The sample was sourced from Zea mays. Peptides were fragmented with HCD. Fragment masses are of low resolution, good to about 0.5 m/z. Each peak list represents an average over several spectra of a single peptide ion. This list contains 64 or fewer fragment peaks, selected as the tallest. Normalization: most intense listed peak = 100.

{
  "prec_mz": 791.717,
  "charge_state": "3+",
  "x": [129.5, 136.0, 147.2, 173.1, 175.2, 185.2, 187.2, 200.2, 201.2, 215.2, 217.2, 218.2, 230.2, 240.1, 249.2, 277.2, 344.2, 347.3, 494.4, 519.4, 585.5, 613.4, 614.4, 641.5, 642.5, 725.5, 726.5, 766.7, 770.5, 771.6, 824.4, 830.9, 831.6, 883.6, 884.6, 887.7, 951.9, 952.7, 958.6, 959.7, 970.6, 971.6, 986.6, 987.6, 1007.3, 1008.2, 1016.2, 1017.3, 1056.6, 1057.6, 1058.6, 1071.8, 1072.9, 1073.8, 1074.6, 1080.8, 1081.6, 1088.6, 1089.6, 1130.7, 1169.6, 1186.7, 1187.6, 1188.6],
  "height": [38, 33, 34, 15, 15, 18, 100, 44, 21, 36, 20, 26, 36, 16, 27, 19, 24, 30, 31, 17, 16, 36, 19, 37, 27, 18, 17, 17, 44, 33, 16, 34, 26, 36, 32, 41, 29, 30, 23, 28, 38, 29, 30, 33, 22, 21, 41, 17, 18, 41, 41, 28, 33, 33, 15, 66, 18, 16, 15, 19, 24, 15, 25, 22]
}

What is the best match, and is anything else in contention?
NDNIRPFESGGESSLEFFSLK
Posterior probability: 0.99

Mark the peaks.
- y6, 770.5
- y9, 1057.6
- y8, 970.6
- y5, 641.5
- b2, 230.2
- y7, 883.6
- b5, 613.4
- y1, 147.2
- y19++, 1072.9
- y4, 494.4
- b8, 986.6
- y3, 347.3
- y8-H2O, 952.7
- y8 M+1, 971.6
- b11, 1187.6
- b11-H2O or y10-NH3, 1169.6
- b3, 344.2
- b11 M+1, 1188.6
- b5 M+1, 614.4
- b9-NH3, 1056.6
- y10, 1186.7

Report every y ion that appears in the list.
y1, y3, y4, y5, y6, y7, y8, y9, y10 and y19.

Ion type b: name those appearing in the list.
b2, b3, b5, b8 and b11.

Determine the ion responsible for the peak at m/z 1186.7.
The ion at m/z 1186.7 is y10, corresponding to the last 10 residues (ESSLEFFSLK), charge 1+.